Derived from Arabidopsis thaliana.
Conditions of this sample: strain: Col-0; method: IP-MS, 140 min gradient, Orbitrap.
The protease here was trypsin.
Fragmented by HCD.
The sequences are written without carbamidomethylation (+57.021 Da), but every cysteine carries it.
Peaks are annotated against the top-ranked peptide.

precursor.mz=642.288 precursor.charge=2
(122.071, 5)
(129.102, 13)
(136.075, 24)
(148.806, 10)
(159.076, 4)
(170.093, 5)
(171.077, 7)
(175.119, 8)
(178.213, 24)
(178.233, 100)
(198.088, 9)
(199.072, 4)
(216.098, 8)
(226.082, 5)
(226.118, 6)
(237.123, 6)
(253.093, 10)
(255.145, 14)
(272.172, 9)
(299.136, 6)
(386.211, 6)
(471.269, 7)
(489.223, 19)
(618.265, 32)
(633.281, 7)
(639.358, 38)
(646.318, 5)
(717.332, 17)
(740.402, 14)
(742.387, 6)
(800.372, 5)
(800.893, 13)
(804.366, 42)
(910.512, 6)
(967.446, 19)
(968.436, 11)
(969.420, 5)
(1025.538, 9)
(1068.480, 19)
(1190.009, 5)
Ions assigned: 175.119 = y(1) | 272.172 = y(2) | 489.223 = y(4) | 618.265 = y(5) | 717.332 = y(6) | 804.366 = y(7) | 1068.480 = y(9) | 216.098 = b(2) | 255.145 = y(2)-17 | 198.088 = b(2)-18 | 199.072 = b(2)-17 | 299.136 = b(3)-18 | 633.281 = parent-18^2 | 136.075 = immonium Y
Putative peptide: QSTYSVEGCPR
Conf.: almost certain, 99%
Next best: none close
Molecular formula: C52H82N16O20S; Intensity explained: 39%; Bond coverage: 7 of 10; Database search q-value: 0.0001; Neutral mass: 1282.561 Da; Residues whose order the peaks leave open: Q1-S2, T3-Y4, G8-C9